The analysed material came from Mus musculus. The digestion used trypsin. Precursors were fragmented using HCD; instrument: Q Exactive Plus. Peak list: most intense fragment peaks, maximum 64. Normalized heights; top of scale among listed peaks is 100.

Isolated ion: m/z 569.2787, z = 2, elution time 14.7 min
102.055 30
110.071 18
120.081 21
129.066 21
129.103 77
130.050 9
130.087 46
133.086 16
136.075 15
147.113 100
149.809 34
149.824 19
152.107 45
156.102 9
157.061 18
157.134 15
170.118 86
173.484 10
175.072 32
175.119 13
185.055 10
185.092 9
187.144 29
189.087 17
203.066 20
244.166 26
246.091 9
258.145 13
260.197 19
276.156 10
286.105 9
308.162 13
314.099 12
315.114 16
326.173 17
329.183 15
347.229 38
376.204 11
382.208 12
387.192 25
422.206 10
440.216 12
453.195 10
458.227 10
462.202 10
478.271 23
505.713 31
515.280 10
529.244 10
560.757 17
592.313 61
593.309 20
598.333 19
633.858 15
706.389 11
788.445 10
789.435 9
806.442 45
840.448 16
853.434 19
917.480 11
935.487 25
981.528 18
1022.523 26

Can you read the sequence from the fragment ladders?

Taking the precursor at m/z 569.2787 with its charge of 2+, we get a neutral mass of 1136.543 Da.

y series, C-terminal end first, starting from the mass of water plus a proton (19.018):
y1 147.113: +128.095 = K
y2 260.197: +113.084 = L/I
y3 347.229: +87.032 = S
y4 478.271: +131.042 = M
y5 592.313: +114.042 = N
y 806.442: +214.129 = perhaps L/I + T (order unknown)
y 935.487: +129.045 = E
y 1022.523: +87.036 = S
Remaining mass between the last y ion and MH+: 115.03 = D

Sequence with mass gaps: DSE<214.129>NMSLK. L is written for L/I.

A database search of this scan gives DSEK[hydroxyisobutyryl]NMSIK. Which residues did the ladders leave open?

214.129 = K[hydroxyisobutyryl] (calculated 214.132)
Its calculated mass is 1136.538 Da, and the precursor gives 1136.543.

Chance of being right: 0.90
Peaks accounted for:
y1 +K 147.113
y2 +I 260.197
y3 +S 347.229
y4 +M 478.271
y5 +N 592.313
y6 +K[hydroxyisobutyryl] 806.442
y7 +E 935.487
y8 +S 1022.523
b2 +DS 203.066
y1-H2O 129.103
y1-NH3 130.087
y7-H2O 917.480
b2-H2O 185.055
b3-H2O 314.099
a2 175.072
internal-EK[hydroxyisobutyryl]N-H2O 440.216
internal-EK[hydroxyisobutyryl]N 458.227
immonium E 102.055